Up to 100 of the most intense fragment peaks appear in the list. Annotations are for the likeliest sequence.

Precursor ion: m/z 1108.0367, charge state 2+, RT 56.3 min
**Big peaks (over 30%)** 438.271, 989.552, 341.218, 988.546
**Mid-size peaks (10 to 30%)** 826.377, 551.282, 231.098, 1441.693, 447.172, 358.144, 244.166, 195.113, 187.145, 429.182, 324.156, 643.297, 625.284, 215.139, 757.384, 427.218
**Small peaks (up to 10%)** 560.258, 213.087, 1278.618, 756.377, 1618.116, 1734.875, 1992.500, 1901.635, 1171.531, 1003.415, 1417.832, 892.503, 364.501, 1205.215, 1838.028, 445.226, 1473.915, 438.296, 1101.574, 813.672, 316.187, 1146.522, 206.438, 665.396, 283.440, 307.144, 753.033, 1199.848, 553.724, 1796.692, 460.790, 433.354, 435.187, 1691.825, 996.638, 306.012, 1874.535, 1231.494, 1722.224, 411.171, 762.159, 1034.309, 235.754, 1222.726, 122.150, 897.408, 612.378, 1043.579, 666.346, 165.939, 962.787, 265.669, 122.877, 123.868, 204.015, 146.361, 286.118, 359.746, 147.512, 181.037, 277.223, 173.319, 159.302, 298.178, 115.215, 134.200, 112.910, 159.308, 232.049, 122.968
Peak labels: a2 (187.145), b2 (215.139), y2 (244.166), b3-H2O (298.178), b3 (316.187), int(EPP) (324.156), y3 (341.218), b4-H2O (427.218), y4 (438.271), b4 (445.226), int(TETD) (447.172), int(PPEVQ) (551.282), b6-H2O (643.297), y6 (665.396), b7-H2O (756.377), b7-H2O iso1 (757.384), y9 (988.546), y9 iso1 (989.552)
Top candidate: TLTETDLYC[+57.0215]EPPEVQPPPK as its M+1 isotope - probable
Modifications: carbamidomethylation on C9; Molecular formula: C98H152N22O34S; Monoisotopic mass: 2213.0562 Da; Intensity explained: 43%; Bonds covered: 8 of 18; Source protein: Plexin-B2 (PLXNB2, O15031); Residues: 1141-1159; Neutral mass: 2214.059 Da (M+1 peak); Order not shown by the fragments: T1-L2, T5-E10, P11-E13, V14-Q15, P18-K19

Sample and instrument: The biological source of the sample is Homo sapiens. Experimental condition: clinical group: histologically normal; time: adult; material: colon; extract: basic reversed-phase peptide fractionation; method: basic reversed-phase fractionation, LTQ Orbitrap Elite; fraction: 23. The protein sample was treated with trypsin for digestion. The data were collected using HCD fragmentation.